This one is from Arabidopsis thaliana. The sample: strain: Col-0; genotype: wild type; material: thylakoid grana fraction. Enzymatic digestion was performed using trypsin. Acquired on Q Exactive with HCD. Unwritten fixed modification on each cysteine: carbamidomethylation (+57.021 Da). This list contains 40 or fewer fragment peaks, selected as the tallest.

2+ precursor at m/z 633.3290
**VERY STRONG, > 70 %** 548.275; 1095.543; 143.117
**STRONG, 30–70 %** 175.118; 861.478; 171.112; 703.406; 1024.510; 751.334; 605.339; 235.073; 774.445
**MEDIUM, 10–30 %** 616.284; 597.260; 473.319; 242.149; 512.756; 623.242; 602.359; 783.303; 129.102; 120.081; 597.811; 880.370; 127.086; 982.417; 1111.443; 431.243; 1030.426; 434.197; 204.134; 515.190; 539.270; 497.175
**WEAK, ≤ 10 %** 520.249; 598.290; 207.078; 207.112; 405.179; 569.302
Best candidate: AVAM[Dioxidation]SATEGLKR
Match confidence: highly likely, 90%
Competing matches: none
Modifications: dioxidation on M4
Calculated monoisotopic mass: 1264.6445 Da
Error: -0.9 ppm
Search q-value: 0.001
Neutral mass: 1264.643 Da
Explained peaks:
a2	143.117
b2	171.112
y1	175.118
internal-AM[Dioxidation]-CO	207.078
internal-AM[Dioxidation]	235.073
b3	242.149
b4	405.179
y8++	431.243
y4	473.319
y9++	512.756
y10-H2O++	539.270
y10++	548.275
y11++	597.811
y5	602.359
y6	703.406
y7	774.445
y8	861.478
y9	1024.510
y10	1095.543